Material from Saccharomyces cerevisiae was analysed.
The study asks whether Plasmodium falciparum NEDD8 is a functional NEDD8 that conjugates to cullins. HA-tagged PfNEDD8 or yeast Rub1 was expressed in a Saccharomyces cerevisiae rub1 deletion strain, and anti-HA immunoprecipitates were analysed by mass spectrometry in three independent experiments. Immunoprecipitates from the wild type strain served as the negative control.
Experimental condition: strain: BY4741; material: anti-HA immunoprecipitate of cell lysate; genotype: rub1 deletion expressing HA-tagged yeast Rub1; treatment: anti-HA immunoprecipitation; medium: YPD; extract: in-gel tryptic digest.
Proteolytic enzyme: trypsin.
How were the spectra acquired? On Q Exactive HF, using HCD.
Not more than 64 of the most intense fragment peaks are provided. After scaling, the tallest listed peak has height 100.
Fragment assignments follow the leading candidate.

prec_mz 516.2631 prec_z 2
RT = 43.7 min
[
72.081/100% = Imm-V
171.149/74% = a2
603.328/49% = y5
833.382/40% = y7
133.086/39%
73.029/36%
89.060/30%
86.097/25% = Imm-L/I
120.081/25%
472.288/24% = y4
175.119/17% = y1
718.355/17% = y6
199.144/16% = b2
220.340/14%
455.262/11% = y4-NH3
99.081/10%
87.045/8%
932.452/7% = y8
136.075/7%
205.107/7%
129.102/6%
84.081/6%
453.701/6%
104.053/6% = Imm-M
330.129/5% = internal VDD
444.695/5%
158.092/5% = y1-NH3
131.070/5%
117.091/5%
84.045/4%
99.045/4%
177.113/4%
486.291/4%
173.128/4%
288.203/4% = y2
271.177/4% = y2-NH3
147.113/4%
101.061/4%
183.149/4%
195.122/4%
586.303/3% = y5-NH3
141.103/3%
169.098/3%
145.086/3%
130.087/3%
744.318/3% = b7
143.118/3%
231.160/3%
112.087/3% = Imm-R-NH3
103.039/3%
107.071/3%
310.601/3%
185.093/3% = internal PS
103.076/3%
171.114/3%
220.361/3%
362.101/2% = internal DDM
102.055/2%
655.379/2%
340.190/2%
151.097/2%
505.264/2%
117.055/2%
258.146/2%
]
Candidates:
  VVDDMPSLR (0.99)
Modified residues: none
Formula: C43H74N12O15S
Intensity explained: 59%
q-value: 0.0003
Organism: Saccharomyces cerevisiae
Order not shown by the fragments: P6-S7